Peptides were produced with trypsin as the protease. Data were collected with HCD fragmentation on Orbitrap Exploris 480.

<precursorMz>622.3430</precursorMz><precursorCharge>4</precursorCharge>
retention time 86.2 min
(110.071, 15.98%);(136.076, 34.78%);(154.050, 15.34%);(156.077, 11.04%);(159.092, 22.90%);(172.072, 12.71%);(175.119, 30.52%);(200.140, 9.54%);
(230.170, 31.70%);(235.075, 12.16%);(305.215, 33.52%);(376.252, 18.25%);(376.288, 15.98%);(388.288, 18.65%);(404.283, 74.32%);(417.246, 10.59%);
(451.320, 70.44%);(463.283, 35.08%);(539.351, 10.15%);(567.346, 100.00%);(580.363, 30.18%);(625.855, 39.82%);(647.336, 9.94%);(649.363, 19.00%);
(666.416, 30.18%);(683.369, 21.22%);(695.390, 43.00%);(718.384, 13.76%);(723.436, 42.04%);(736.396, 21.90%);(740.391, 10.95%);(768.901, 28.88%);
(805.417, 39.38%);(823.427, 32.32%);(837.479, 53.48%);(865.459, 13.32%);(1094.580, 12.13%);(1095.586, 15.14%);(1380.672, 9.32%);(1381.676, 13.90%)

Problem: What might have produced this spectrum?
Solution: [+304.2071]-VYVGNLGNN[+0.9840]GNK[+304.2071]TELER
Match confidence: 98%
Lower-ranked matches: none in contention

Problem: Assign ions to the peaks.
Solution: b2 567.346 | b1 404.283 | b5 837.479 | b4 723.436 | y8^2 625.855 | imm Y 136.076 | cleaved tag 305.215 | y1 175.119 | b3 666.416 | y11^2 768.901 | y9^2 683.369 | a1 376.288 | internal-GN 172.072 | y10^2 740.391 | y3 417.246 | a2 539.351 | y5 647.336

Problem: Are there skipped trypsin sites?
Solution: n = 1; after K12.